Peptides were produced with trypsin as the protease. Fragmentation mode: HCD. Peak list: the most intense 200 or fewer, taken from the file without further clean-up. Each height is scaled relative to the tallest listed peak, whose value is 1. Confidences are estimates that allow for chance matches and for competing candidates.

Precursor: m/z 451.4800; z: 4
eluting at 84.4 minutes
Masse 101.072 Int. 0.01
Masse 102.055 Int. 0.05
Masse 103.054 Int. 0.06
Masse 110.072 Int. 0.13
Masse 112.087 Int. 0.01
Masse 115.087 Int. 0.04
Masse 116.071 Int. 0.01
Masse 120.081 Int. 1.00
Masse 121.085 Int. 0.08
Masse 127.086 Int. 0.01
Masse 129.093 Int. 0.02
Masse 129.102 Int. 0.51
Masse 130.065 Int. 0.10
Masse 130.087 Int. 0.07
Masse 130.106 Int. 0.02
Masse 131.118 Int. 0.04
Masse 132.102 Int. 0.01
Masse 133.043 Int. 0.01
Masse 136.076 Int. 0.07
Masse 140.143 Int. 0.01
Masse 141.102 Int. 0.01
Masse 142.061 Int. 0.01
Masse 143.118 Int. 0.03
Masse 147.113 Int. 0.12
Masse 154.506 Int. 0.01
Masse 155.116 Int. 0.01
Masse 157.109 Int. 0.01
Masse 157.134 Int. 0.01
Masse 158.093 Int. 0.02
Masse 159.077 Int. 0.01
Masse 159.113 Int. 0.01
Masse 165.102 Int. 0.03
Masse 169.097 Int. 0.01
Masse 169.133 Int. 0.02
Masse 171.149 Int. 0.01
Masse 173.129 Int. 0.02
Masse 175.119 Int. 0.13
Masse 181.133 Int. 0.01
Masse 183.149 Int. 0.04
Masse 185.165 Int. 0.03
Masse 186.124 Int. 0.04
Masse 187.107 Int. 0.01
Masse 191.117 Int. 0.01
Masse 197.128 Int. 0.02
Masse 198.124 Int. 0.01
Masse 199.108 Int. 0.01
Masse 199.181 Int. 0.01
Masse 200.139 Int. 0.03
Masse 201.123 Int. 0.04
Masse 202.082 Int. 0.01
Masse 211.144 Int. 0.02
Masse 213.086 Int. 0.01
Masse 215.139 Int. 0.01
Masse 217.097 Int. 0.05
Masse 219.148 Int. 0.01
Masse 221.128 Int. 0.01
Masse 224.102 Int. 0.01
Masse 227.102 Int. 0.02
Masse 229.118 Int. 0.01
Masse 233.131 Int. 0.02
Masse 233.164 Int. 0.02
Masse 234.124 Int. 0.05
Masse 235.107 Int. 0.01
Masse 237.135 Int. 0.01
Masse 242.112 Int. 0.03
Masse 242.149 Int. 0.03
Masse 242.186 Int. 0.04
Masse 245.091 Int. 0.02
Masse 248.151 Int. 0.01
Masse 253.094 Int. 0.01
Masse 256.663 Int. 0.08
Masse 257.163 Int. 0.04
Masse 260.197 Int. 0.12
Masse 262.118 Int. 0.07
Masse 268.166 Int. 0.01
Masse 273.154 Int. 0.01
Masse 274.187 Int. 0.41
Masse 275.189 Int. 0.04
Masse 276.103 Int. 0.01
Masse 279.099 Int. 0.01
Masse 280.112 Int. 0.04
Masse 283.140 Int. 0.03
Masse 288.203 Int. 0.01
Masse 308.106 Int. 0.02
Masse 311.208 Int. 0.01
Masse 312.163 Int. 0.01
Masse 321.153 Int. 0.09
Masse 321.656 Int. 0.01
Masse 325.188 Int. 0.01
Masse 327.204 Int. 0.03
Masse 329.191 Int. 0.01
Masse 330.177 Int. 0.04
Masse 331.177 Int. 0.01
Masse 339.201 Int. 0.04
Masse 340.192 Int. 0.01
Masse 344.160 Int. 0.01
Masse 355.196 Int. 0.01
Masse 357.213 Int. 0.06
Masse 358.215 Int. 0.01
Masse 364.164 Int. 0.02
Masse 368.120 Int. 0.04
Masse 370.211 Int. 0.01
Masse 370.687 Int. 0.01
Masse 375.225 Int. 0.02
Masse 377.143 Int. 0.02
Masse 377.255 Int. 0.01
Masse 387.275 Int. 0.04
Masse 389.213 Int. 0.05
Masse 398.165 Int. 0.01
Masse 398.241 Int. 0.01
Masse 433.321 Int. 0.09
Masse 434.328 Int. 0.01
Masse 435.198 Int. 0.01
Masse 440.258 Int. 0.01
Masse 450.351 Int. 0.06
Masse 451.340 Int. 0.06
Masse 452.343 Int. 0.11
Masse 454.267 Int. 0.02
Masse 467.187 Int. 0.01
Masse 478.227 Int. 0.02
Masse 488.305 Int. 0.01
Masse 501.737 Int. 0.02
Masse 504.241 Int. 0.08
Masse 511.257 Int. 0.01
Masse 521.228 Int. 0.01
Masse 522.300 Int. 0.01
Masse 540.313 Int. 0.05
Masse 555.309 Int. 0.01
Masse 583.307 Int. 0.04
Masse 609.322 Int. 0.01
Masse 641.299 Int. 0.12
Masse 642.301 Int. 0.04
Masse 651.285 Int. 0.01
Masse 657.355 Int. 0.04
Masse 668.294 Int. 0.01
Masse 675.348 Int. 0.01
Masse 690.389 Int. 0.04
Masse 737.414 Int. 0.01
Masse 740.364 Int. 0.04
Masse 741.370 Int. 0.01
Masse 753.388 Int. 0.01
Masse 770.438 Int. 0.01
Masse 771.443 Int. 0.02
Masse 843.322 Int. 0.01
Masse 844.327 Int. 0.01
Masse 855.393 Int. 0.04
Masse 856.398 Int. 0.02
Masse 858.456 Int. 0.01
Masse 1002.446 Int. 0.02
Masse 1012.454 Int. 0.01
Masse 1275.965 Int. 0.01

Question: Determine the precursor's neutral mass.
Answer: 1801.891 Da, i.e. (m/z − 1.00728) × 4.

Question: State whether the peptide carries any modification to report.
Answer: No, none to report.

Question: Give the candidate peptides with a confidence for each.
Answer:
  GKSGPLFNFDVHDDVR (prob. 90%)

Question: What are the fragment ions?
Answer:
110.072 imm(H)
112.087 imm(R-NH3)
120.081 imm(F)
121.085 imm(F) isotope
157.109 y1-H2O
158.093 y1-NH3
169.097 b2-NH3
175.119 y1
183.149 PL-CO internal
186.124 b2
211.144 PL internal
224.102 SGP-H2O internal
234.124 FN-CO internal
237.135 VH internal
242.112 SGP internal
253.094 HD internal
262.118 FN internal
268.166 GPL internal
273.154 b3
274.187 y2
275.189 y2 isotope
312.163 b4-H2O
321.153 y5++
321.656 y5++ isotope
330.177 b4
331.177 b4 isotope
355.196 SGPL internal
358.215 PLF internal
368.120 HDD internal
370.687 y6++
377.143 NFD internal
389.213 y3
467.187 DVHD internal
501.737 y8++
504.241 y4
522.300 b6-H2O
540.313 b6
641.299 y5
642.301 y5 isotope
740.364 y6
741.370 y6 isotope
855.393 y7
856.398 y7 isotope

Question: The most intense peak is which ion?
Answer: Peak m/z 120.081 -> imm(F): the immonium ion of phenylalanine.

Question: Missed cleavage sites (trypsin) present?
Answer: The missed-cleavage count is 1, with no cut after K2.